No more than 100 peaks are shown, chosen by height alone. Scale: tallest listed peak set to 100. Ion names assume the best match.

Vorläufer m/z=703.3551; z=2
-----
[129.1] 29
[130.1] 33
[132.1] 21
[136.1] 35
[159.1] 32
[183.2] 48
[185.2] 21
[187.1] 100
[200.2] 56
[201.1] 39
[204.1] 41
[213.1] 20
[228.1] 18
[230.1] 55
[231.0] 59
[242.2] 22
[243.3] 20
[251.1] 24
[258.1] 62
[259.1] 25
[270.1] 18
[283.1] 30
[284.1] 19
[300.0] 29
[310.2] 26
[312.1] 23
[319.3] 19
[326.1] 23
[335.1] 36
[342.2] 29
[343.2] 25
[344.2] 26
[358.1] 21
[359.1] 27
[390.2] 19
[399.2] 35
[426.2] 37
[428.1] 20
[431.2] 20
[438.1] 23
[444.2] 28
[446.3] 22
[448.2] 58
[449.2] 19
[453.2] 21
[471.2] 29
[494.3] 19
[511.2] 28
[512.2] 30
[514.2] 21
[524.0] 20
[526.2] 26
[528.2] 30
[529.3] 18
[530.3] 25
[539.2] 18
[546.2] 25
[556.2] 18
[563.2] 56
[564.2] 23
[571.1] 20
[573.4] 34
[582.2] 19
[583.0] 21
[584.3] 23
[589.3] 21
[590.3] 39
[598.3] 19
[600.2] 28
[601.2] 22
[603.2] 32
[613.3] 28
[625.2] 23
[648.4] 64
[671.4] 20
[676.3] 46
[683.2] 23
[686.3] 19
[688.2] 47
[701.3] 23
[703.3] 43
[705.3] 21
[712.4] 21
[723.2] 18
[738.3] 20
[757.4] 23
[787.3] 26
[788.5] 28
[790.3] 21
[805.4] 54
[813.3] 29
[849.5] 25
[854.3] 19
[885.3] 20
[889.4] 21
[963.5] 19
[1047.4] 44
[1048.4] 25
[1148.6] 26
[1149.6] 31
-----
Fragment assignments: y2 at 204.1; y3 at 335.1; y4 at 448.2; y5 at 563.2; y6 at 676.3; y7 at 805.4; y9 at 1047.4; y10 at 1148.6; b2 at 258.1; b3 at 359.1; y1-H2O at 129.1; y5-NH3 at 546.2; y7-H2O at 787.3; b6-H2O at 712.4; a2 at 230.1; imm W at 159.1; y4 iso1 at 449.2; y5 iso1 at 564.2; y9 iso1 at 1048.4
Assignment: AWTELEIDLMGK
ID confidence: 0.99
Could also be: none found
Modified residues: none | Elemental formula: C63H100N14O20S | Calculated mass: 1404.6959 Da | Share of listed intensity explained: 24% | Bond coverage: 8 of 11 | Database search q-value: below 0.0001 | Source protein: Methyl-accepting chemotaxis sensory transducer with GAF sensor (Tery_0715, Q118C6) | Location: 413-424 | Observed mass: 1404.696 Da | Stretches of unproven order: A1-W2, E4-L5, G11-K12

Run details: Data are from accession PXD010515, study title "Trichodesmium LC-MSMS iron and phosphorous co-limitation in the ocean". Sample source (organism): Trichodesmium erythraeum IMS101. The sample: strain: IMS101. The sample was digested using trypsin. Note that the instrument was Orbitrap Fusion. The fragment scans are low resolution (about ±0.5 m/z).